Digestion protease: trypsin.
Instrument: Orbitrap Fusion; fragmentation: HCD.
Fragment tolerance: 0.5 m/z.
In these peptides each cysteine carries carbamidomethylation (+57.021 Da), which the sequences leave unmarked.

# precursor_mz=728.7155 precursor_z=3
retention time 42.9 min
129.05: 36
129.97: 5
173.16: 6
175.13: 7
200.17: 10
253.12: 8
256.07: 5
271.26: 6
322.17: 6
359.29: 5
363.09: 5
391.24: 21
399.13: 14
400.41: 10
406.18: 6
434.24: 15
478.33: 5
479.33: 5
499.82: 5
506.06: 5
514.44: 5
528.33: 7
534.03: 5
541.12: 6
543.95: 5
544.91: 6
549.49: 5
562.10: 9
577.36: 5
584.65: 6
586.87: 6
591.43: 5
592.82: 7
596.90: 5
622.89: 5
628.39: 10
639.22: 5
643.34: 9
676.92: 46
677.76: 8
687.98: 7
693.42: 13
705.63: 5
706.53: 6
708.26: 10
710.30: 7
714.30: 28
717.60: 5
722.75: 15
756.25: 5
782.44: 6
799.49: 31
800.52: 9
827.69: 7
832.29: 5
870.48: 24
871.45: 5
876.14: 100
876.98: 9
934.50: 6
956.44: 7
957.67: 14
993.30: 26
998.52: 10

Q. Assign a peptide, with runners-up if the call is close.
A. AKAYPGEDPASVKAPEVVAER
Posterior probability: 0.99
Next best: none

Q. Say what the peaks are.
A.
y1	175.13
y7	799.49
y7^2+	400.41
y8	870.48
y9	998.52
y9^2+	499.82
y10^2+	549.49
y11^2+	592.82
y12^2+	628.39
y13^2+	676.92
y16^2+	827.69
y17^2+	876.14
y18^2+	957.67
y19^2+	993.30
b2	200.17
b3	271.26
b4	434.24
b7^2+	359.29
b14^2+	693.42
y7-NH3	782.44
b3-H2O	253.12
precursor-H2O^3+	722.75
y7 13C	800.52
y8 13C	871.45

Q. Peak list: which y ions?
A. y1, y7, y8, y9, y10, y11, y12, y13, y16, y17, y18 and y19.